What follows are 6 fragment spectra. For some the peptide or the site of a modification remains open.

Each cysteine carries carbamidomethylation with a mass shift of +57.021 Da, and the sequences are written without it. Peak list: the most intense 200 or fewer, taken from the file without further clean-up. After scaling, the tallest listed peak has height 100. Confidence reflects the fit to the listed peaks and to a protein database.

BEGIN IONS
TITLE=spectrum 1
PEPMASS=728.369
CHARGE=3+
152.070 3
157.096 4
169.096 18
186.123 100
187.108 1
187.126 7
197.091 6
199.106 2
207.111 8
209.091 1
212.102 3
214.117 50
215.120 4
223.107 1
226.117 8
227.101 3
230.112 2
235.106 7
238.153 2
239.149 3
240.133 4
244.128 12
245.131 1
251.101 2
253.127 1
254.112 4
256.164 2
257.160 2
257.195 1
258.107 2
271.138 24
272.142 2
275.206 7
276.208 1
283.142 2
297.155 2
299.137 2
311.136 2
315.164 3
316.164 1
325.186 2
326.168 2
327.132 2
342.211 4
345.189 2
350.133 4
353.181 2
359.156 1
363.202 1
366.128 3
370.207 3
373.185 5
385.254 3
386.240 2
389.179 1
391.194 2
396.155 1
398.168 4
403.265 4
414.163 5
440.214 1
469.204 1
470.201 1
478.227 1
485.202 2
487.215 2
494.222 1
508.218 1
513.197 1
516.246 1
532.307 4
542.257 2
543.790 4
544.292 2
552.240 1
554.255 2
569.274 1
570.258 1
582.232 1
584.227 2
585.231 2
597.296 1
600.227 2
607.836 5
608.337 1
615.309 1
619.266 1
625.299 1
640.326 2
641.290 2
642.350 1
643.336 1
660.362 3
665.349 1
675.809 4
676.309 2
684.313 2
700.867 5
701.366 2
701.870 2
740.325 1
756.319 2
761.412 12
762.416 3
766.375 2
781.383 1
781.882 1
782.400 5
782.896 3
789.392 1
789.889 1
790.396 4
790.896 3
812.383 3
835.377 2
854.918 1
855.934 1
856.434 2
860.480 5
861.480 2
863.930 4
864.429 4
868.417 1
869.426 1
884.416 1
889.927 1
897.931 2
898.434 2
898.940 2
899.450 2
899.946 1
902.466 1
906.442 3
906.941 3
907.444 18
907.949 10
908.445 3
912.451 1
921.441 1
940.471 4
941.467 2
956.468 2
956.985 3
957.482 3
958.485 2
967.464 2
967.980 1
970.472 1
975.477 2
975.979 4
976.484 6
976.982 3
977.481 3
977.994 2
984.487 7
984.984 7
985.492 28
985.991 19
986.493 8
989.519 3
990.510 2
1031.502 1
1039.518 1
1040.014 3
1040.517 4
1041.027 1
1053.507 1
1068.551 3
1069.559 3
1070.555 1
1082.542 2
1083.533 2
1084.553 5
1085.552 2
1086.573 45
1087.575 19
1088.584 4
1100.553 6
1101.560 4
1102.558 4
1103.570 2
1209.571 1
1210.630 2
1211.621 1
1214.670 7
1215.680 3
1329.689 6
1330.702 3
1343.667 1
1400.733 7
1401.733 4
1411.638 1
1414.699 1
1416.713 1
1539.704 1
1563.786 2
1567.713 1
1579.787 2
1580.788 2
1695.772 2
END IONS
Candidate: unknown
Observed mass: 2182.085 Da

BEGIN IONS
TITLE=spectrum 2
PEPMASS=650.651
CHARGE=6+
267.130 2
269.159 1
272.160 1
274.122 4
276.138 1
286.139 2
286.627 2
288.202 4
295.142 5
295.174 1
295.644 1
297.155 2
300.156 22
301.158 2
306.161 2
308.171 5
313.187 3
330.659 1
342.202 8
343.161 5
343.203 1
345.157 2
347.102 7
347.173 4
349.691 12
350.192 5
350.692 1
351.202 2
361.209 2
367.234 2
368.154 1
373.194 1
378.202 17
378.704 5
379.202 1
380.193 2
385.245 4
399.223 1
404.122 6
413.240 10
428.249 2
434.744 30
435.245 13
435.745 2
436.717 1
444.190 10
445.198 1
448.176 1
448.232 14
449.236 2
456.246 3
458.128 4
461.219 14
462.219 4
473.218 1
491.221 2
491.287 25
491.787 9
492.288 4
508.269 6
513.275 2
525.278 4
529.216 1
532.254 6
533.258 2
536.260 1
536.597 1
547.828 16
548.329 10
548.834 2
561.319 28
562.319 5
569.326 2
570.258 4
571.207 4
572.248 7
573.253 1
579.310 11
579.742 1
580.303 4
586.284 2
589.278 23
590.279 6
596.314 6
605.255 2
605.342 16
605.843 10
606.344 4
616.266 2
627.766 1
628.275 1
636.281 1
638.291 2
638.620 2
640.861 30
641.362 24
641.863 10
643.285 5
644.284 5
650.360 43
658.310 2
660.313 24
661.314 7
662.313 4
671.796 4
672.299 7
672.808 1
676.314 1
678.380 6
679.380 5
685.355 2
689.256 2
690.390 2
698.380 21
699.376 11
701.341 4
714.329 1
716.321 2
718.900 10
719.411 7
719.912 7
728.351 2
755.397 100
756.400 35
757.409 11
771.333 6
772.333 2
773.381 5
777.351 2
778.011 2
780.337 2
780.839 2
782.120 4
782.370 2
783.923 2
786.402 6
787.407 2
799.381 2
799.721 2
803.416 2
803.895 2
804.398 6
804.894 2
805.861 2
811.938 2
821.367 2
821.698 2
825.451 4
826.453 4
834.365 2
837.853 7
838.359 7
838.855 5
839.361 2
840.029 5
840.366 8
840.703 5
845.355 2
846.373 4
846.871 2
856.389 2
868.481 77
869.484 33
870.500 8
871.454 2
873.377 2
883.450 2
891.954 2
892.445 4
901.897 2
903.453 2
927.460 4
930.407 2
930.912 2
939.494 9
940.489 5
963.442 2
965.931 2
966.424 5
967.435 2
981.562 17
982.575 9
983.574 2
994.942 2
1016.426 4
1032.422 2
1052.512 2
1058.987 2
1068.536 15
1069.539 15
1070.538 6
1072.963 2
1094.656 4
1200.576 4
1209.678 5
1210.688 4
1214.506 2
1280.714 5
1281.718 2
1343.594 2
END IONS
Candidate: KM(+15.99)ANAGAICCHLSEDKQLACGEGVADLIIGHLCIR picked at isotope +2 (95%)
Mods: oxidation on M2; Observed mass: 3897.862 Da (M+2 peak)
Fragment assignments:
internal-IC: 274.122
b2: 276.138
b6-18^2: 286.139
b6-17^2: 286.627
y2: 288.202
b6^2: 295.142
b6^2 M+1: 295.644
internal-ADL: 300.156
internal-ADL M+1: 301.158
internal-IGH: 308.171
internal-QLA: 313.187
b7^2: 330.659
internal-DLI: 342.202
internal-GEGV: 343.161
internal-DLI M+1: 343.203
internal-AIC: 345.157
internal-CGE: 347.102
b3: 347.173
y5^2: 349.691
y5^2 M+1: 350.192
y5^2 M+2: 350.692
y6^2: 378.202
y6^2 M+1: 378.704
y6^2 M+2: 379.202
internal-VADL: 399.223
internal-CGEG: 404.122
internal-ADLI: 413.240
y7^2: 434.744
y7^2 M+1: 435.245
y7^2 M+2: 435.745
b4-17: 444.190
b4-17 M+1: 445.198
y3: 448.232
y3 M+1: 449.236
internal-CCH: 458.128
b4: 461.219
b4 M+1: 462.219
internal-QLAC: 473.218
y8^2: 491.287
y8^2 M+1: 491.787
y8^2 M+2: 492.288
b6-64: 525.278
b5: 532.254
b5 M+1: 533.258
y9^2: 547.828
y9^2 M+1: 548.329
y9^2 M+2: 548.834
y4: 561.319
y4 M+1: 562.319
internal-ICCH: 571.207
b6-17: 572.248
b6-17 M+1: 573.253
b6: 589.278
b6 M+1: 590.279
b7-64: 596.314
y10^2: 605.342
y10^2 M+1: 605.843
y10^2 M+2: 606.344
y11^2: 640.861
y11^2 M+1: 641.362
y11^2 M+2: 641.863
b7-17: 643.285
b7-17 M+1: 644.284
b7: 660.313
b7 M+1: 661.314
b7 M+2: 662.313
b12^2: 672.299
y12^2: 690.390
y5: 698.380
y13^2: 718.900
y6: 755.397
y6 M+1: 756.400
y6 M+2: 757.409
b14-18^2: 771.333
b21^3: 778.011
b14^2: 780.337
b14^2 M+1: 780.839
y15-17^2: 803.416
y15^2: 811.938
b15^2: 837.853
b15^2 M+1: 838.359
b15^2 M+2: 838.855
b15^2 M+3: 839.361
b23^3: 840.029
b23^3 M+1: 840.366
b23^3 M+2: 840.703
y7: 868.481
y7 M+1: 869.484
y16^2: 891.954
b16^2: 901.897
b17^2: 965.931
b17^2 M+1: 966.424
y8: 981.562
y9: 1094.656
y10: 1209.678
y10 M+1: 1210.688
y11: 1280.714
y11 M+1: 1281.718
b12: 1343.594

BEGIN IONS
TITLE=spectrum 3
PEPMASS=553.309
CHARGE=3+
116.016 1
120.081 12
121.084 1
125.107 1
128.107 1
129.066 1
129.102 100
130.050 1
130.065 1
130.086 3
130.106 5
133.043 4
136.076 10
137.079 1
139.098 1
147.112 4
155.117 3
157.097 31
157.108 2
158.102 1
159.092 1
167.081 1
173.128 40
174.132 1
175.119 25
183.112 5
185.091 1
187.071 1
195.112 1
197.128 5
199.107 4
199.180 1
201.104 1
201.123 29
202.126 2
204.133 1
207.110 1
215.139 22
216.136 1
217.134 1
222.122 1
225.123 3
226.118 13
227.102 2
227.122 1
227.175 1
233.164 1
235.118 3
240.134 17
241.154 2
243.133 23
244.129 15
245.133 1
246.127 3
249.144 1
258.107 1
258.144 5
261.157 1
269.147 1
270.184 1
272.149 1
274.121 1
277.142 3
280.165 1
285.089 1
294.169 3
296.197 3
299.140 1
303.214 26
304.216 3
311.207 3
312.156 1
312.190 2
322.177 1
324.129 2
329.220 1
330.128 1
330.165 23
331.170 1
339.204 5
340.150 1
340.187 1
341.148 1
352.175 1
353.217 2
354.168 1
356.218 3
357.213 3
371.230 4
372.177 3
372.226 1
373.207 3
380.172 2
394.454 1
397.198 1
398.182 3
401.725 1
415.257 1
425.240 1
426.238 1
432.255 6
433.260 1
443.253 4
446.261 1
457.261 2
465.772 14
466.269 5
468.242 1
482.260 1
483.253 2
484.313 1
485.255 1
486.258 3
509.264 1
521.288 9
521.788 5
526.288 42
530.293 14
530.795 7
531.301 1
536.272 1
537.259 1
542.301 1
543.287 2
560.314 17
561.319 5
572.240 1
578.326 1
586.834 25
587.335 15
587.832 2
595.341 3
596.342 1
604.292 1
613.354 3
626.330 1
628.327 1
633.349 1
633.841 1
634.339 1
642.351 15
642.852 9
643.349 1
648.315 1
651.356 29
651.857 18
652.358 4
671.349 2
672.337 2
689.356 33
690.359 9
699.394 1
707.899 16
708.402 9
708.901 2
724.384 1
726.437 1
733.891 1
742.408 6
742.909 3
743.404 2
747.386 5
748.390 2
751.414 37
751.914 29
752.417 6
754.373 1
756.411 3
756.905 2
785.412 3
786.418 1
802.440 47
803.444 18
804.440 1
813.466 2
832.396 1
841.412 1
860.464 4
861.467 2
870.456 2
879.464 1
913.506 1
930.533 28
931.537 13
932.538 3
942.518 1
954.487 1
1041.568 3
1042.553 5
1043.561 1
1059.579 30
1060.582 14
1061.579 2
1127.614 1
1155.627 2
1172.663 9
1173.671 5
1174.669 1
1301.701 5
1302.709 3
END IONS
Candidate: (+43.01)-LSLEIEKLEQEKR (90%)
Mods: carbamylation on the N-terminus; Observed mass: 1656.905 Da
Fragment assignments:
a1: 129.102
b1: 157.097
y1-18: 157.108
b1 M+1: 158.102
internal-SL-28: 173.128
internal-SL-28 M+1: 174.132
y1: 175.119
internal-SL-18: 183.112
internal-SL: 201.123
internal-SL M+1: 202.126
internal-LE-28: 215.139
a2: 216.136
internal-LE-18: 225.123
b2-18: 226.118
b2-18 M+1: 227.122
internal-EK-18: 240.134
internal-LE: 243.133
b2: 244.129
b2 M+1: 245.133
internal-EQ: 258.107
internal-EK: 258.144
y4-17^2: 272.149
y2: 303.214
y2 M+1: 304.216
internal-SLE-18: 312.156
a3: 329.220
internal-SLE: 330.165
internal-SLE M+1: 331.170
b3-18: 339.204
internal-IEK-18: 353.217
internal-EIE-18: 354.168
internal-LEI: 356.218
b3: 357.213
internal-IEK: 371.230
internal-EIE: 372.177
y6^2: 401.725
y3: 432.255
y3 M+1: 433.260
y7-17^2: 457.261
y7^2: 465.772
y7^2 M+1: 466.269
b4-18: 468.242
internal-IEKL: 484.313
b4: 486.258
y8-18^2: 521.288
y8-18^2 M+1: 521.788
y8^2: 530.293
y8^2 M+1: 530.795
y8^2 M+2: 531.301
y4-18: 542.301
y4-17: 543.287
y4: 560.314
y4 M+1: 561.319
y9-17^2: 578.326
y9^2: 586.834
y9^2 M+1: 587.335
y9^2 M+2: 587.832
y10-18^2: 642.351
y10-18^2 M+1: 642.852
y10-18^2 M+2: 643.349
y10^2: 651.356
y10^2 M+1: 651.857
y10^2 M+2: 652.358
y5-18: 671.349
y5: 689.356
y5 M+1: 690.359
y11^2: 707.899
y11^2 M+1: 708.402
y11^2 M+2: 708.901
b12-17^2: 733.891
b12^2: 742.408
b12^2 M+1: 742.909
b12^2 M+2: 743.404
y12^2: 751.414
y12^2 M+1: 751.914
y12^2 M+2: 752.417
y6-17: 785.412
y6-17 M+1: 786.418
y6: 802.440
y6 M+1: 803.444
y6 M+2: 804.440
y7-17: 913.506
y7: 930.533
y7 M+1: 931.537
y7 M+2: 932.538
y8-18: 1041.568
y8-17: 1042.553
y8-17 M+1: 1043.561
y8: 1059.579
y8 M+1: 1060.582
y8 M+2: 1061.579
y9-17: 1155.627
y9: 1172.663
y9 M+1: 1173.671
y9 M+2: 1174.669
y10: 1301.701
y10 M+1: 1302.709

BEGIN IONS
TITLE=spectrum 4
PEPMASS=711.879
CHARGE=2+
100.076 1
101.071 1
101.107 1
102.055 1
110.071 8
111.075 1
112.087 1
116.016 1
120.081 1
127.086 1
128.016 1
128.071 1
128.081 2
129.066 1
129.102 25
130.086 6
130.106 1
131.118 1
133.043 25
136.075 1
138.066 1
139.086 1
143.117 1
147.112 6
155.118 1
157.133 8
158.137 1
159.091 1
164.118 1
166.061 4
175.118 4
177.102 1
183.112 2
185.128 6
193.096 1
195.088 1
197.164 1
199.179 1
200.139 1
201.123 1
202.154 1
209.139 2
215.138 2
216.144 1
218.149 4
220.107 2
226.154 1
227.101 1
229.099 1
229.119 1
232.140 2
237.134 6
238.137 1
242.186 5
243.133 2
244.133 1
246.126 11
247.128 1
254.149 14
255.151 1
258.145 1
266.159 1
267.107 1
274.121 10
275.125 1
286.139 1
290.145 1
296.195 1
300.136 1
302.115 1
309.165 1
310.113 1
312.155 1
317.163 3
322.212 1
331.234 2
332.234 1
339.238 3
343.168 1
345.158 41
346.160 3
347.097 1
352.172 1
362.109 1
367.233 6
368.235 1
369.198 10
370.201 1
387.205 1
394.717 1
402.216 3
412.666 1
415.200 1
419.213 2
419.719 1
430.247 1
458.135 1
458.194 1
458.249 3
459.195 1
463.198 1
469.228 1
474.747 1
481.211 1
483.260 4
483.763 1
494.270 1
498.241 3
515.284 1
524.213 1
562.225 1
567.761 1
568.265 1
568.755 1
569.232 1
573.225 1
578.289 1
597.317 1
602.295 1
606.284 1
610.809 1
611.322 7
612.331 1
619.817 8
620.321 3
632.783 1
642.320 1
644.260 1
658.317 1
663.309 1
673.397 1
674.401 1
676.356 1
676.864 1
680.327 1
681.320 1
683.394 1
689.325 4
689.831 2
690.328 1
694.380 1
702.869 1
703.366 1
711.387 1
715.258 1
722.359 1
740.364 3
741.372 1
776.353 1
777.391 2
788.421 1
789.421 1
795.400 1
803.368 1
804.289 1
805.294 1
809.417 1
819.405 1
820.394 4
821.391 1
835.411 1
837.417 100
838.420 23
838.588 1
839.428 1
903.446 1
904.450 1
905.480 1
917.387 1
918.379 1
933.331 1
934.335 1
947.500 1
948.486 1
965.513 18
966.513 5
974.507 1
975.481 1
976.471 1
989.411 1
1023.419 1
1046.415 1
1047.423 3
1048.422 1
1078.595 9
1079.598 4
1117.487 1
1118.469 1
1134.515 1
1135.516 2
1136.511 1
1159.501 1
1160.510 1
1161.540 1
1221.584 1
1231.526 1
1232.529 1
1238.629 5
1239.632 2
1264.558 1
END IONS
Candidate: ALCLKPEIEHGR (75%) / none of these (25%)
Observed mass: 1421.743 Da
Fragment assignments:
immonium K: 101.107
immonium E: 102.055
immonium H: 110.071
immonium H M+1: 111.075
immonium R-17: 112.087
immonium C(cam): 133.043
a2: 157.133
a2 M+1: 158.137
y1: 175.118
b2: 185.128
internal-HG: 195.088
internal-EI-28: 215.138
internal-EI-28 M+1: 216.144
internal-KP: 226.154
internal-PE: 227.101
y2: 232.140
internal-LK: 242.186
internal-EI: 243.133
internal-EI M+1: 244.133
internal-LC-28: 246.126
internal-LC-28 M+1: 247.128
internal-EH: 267.107
internal-LC: 274.121
internal-LC M+1: 275.125
a3: 317.163
internal-LKP: 339.238
b3: 345.158
b3 M+1: 346.160
y3-17: 352.172
y3: 369.198
y3 M+1: 370.201
internal-LCL: 387.205
internal-CLK: 402.216
y7^2: 419.213
y7^2 M+1: 419.719
internal-PEIE: 469.228
y8-17^2: 474.747
y4-17: 481.211
y8^2: 483.260
y8^2 M+1: 483.763
y4: 498.241
internal-PEIEH: 606.284
y10-18^2: 610.809
y5: 611.322
y5 M+1: 612.331
y10^2: 619.817
y10^2 M+1: 620.321
internal-PEIEHG: 663.309
y11^2: 676.356
y11^2 M+1: 676.864
b6: 683.394
precursor-18^2: 702.869
precursor-17^2: 703.366
y6-18: 722.359
y6: 740.364
y6 M+1: 741.372
b7-17: 795.400
y7-18: 819.405
y7-17: 820.394
y7-17 M+1: 821.391
y7: 837.417
y7 M+1: 838.420
y7 M+2: 839.428
y8-18: 947.500
y8-17: 948.486
y8: 965.513
y8 M+1: 966.513
y9: 1078.595
y9 M+1: 1079.598
y10: 1238.629
y10 M+1: 1239.632

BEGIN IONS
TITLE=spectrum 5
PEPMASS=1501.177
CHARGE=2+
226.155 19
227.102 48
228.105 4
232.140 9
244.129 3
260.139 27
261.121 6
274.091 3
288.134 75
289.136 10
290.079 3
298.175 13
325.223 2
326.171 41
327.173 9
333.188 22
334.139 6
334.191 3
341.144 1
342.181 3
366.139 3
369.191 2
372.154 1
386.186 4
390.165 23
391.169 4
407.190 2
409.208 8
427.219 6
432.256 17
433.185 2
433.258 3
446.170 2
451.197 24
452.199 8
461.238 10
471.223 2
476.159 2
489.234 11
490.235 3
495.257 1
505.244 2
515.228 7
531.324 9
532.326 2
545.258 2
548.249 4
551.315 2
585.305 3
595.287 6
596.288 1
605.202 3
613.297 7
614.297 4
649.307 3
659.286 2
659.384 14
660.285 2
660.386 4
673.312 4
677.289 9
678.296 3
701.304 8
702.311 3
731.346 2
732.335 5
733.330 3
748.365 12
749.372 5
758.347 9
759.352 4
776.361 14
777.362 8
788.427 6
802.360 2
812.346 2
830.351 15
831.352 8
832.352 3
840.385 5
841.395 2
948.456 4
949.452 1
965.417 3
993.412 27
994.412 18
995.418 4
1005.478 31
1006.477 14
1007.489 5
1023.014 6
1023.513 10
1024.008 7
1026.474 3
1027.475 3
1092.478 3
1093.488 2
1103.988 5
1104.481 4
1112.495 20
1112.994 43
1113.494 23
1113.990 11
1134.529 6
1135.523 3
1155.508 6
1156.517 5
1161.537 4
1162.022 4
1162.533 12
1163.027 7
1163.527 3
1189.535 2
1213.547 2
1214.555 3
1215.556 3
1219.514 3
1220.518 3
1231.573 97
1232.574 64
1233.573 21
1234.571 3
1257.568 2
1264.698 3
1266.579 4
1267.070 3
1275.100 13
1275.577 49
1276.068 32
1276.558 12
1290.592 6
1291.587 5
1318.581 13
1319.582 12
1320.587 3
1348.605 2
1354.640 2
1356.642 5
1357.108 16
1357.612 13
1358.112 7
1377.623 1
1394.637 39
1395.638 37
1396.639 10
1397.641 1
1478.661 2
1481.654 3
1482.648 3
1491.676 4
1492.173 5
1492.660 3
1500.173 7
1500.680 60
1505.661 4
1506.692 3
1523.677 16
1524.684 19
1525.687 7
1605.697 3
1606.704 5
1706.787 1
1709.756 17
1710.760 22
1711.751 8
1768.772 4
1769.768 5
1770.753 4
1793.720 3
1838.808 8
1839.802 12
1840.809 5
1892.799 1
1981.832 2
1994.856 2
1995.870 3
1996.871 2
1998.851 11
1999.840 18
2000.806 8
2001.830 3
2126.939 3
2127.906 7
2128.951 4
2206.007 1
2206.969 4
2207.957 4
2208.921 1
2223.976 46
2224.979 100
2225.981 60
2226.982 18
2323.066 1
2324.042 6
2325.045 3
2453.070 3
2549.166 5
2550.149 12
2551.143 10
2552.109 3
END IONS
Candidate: TWYPEVPKCEWEYPEGCEQVVTGR picked at isotope +2 (99%)
Mods: only the fixed ones; Observed mass: 3000.339 Da (M+2 peak)
Fragment assignments:
internal-PK: 226.155
internal-PE: 227.102
internal-PE M+1: 228.105
y2: 232.140
a2: 260.139
internal-YP: 261.121
b2: 288.134
b2 M+1: 289.136
internal-CE: 290.079
internal-VPK: 325.223
internal-PEV: 326.171
internal-PEV M+1: 327.173
y3: 333.188
y3 M+1: 334.191
internal-YPE-18: 372.154
internal-PKC: 386.186
internal-YPE: 390.165
internal-YPE M+1: 391.169
y4: 432.256
b3-18: 433.185
y4 M+1: 433.258
b3: 451.197
b3 M+1: 452.199
internal-CEW: 476.159
internal-YPEV: 489.234
internal-YPEV M+1: 490.235
internal-PKCE: 515.228
y5: 531.324
y5 M+1: 532.326
b4: 548.249
internal-PEVPK: 551.315
internal-CEWE: 605.202
b5-18: 659.286
y6: 659.384
b5-18 M+1: 660.285
y6 M+1: 660.386
b5: 677.289
b5 M+1: 678.296
internal-PKCEW: 701.304
internal-PKCEW M+1: 702.311
a6: 748.365
a6 M+1: 749.372
b6-18: 758.347
b6-18 M+1: 759.352
b6: 776.361
b6 M+1: 777.362
y7: 788.427
internal-PKCEWE: 830.351
internal-PKCEWE M+1: 831.352
internal-PKCEWE M+2: 832.352
y8: 948.456
y8 M+1: 949.452
y9: 1005.478
y9 M+1: 1006.477
y9 M+2: 1007.489
y18-17^2: 1103.988
y18-17^2 M+1: 1104.481
y18^2: 1112.495
y18^2 M+1: 1112.994
y18^2 M+2: 1113.494
y18^2 M+3: 1113.990
y10: 1134.529
y10 M+1: 1135.523
b9: 1161.537
y19^2: 1162.022
y19^2 M+1: 1162.533
y19^2 M+2: 1163.027
y19^2 M+3: 1163.527
y11-17: 1214.555
y11-17 M+1: 1215.556
y11: 1231.573
y11 M+1: 1232.574
y11 M+2: 1233.573
y11 M+3: 1234.571
b10: 1290.592
b10 M+1: 1291.587
y12-17: 1377.623
y12: 1394.637
y12 M+1: 1395.638
y12 M+2: 1396.639
y12 M+3: 1397.641
precursor^2: 1500.173
precursor^2 M+1: 1500.680
y13-18: 1505.661
y13: 1523.677
y13 M+1: 1524.684
y13 M+2: 1525.687
b12: 1605.697
b12 M+1: 1606.704
y14: 1709.756
y14 M+1: 1710.760
y14 M+2: 1711.751
b13: 1768.772
b13 M+1: 1769.768
y15: 1838.808
y15 M+1: 1839.802
y15 M+2: 1840.809
b15: 1994.856
b15 M+1: 1995.870
b15 M+2: 1996.871
y16: 1998.851
y16 M+1: 1999.840
y17: 2126.939
y18-17: 2206.969
y18-17 M+1: 2207.957
y18: 2223.976
y18 M+1: 2224.979
y18 M+2: 2225.981
y18 M+3: 2226.982
y19: 2323.066
y21: 2549.166
y21 M+1: 2550.149
y21 M+2: 2551.143

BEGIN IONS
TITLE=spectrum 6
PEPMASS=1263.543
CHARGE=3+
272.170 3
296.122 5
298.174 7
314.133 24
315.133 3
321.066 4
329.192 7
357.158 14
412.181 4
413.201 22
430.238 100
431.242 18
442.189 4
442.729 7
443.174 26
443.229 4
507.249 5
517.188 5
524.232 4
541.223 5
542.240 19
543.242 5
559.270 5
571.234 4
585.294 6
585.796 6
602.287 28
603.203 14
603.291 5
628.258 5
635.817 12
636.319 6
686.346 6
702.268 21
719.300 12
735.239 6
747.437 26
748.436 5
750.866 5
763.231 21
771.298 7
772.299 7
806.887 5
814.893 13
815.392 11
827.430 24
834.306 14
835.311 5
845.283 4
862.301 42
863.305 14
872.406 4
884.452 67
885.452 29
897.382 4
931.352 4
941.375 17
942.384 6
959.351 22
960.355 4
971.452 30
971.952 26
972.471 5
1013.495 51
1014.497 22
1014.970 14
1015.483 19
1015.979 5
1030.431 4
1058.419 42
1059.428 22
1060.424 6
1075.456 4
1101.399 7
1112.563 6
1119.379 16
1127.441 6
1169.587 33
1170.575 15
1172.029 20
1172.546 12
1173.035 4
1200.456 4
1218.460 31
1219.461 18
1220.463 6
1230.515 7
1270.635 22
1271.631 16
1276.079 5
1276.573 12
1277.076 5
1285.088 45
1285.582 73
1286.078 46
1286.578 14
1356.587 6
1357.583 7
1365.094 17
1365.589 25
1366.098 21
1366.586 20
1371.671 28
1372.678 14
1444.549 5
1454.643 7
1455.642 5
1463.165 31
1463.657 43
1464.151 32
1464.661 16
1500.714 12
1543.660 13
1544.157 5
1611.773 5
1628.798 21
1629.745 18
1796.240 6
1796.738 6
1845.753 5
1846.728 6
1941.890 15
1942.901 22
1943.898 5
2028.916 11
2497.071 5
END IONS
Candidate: VPTDECCPVCPEGQESPTDQETTGVEGPKGDTGPR picked at isotope +2 (98%)
Mods: only the fixed ones; Observed mass: 3787.607 Da (M+2 peak)
Fragment assignments:
y2: 272.170
internal-PTD-18: 296.122
b3: 298.174
internal-PTD: 314.133
internal-CC: 321.066
y3: 329.192
internal-CPV: 357.158
internal-PEGQ: 412.181
b4: 413.201
y4: 430.238
y4 M+1: 431.242
internal-QESP: 442.189
y9^2: 442.729
internal-PTDE: 443.174
y9^2 M+1: 443.229
y10^2: 507.249
internal-CCPV: 517.188
b5-18: 524.232
internal-PEGQE: 541.223
b5: 542.240
b5 M+1: 543.242
internal-PTDQE: 571.234
y12^2: 585.294
y12^2 M+1: 585.796
y6: 602.287
internal-PTDEC: 603.203
y6 M+1: 603.291
y13^2: 635.817
y13^2 M+1: 636.319
y14^2: 686.346
b6: 702.268
y15^2: 750.866
internal-PTDECC: 763.231
y16^2: 814.893
y16^2 M+1: 815.392
y8: 827.430
a7: 834.306
a7 M+1: 835.311
b7: 862.301
b7 M+1: 863.305
y17^2: 872.406
y9: 884.452
y9 M+1: 885.452
b8: 959.351
b8 M+1: 960.355
y19^2: 971.452
y19^2 M+1: 971.952
y10: 1013.495
y10 M+1: 1014.497
y20^2: 1014.970
a9: 1030.431
b9: 1058.419
b9 M+1: 1059.428
b9 M+2: 1060.424
y11: 1112.563
y12: 1169.587
y23^2: 1172.029
b10-18: 1200.456
b10: 1218.460
b10 M+1: 1219.461
b10 M+2: 1220.463
y13: 1270.635
y13 M+1: 1271.631
y25-18^2: 1276.079
y25-17^2: 1276.573
y25-17^2 M+1: 1277.076
y25^2: 1285.088
y25^2 M+1: 1285.582
y25^2 M+2: 1286.078
y25^2 M+3: 1286.578
y26-17^2: 1356.587
y26^2: 1365.094
y26^2 M+1: 1365.589
y26^2 M+2: 1366.098
y14: 1371.671
y14 M+1: 1372.678
b12: 1444.549
y28-17^2: 1454.643
y28^2: 1463.165
y28^2 M+1: 1463.657
y28^2 M+2: 1464.151
y28^2 M+3: 1464.661
y15: 1500.714
y16-17: 1611.773
y16: 1628.798
y19: 1941.890
y19 M+1: 1942.901
y19 M+2: 1943.898
y20: 2028.916

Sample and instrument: Cleavage enzyme: trypsin.